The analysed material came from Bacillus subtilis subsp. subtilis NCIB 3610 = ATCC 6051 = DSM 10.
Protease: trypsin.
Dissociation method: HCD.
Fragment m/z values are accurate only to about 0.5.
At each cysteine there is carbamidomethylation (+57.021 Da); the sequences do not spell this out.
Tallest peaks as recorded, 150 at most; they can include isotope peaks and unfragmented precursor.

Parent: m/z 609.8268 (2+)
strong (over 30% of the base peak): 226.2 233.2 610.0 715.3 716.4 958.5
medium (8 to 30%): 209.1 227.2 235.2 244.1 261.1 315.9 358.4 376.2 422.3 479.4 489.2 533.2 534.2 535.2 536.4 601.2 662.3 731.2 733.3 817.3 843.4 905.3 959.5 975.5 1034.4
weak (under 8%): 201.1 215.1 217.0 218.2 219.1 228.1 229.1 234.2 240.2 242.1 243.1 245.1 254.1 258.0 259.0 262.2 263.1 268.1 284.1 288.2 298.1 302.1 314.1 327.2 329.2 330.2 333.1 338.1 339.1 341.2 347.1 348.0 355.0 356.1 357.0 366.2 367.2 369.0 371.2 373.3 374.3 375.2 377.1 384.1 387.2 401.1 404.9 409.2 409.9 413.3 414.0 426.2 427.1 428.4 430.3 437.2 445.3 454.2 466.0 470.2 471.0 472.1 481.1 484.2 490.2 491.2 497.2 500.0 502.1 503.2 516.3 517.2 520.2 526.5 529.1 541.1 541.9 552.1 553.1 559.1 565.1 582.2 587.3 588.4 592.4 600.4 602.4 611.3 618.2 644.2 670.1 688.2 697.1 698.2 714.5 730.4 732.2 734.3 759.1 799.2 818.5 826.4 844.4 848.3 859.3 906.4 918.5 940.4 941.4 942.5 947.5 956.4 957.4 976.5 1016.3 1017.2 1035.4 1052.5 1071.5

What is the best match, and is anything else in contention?
FIDKPENLSR (prob. 0.99)

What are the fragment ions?
233.2 → a2
243.1 → b2-18
244.1 → y2-18 or b2-17
261.1 → b2
358.4 → y6^2+
375.2 → y3
376.2 → b3
377.1 → b3 M+1
422.3 → y7^2+
489.2 → y4
490.2 → y4 M+1
536.4 → y9^2+
618.2 → y5
715.3 → y6
716.4 → y6 M+1
730.4 → b6
843.4 → y7
957.4 → b8
958.5 → y8
959.5 → y8 M+1
1071.5 → y9

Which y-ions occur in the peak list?
y3, y4, y5, y6, y7, y8 and y9.

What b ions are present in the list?
b2, b3, b6 and b8.

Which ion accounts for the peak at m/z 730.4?
m/z 730.4 is b6: the first 6 residues (FIDKPE), charge 1+.

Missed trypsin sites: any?
Zero missed sites.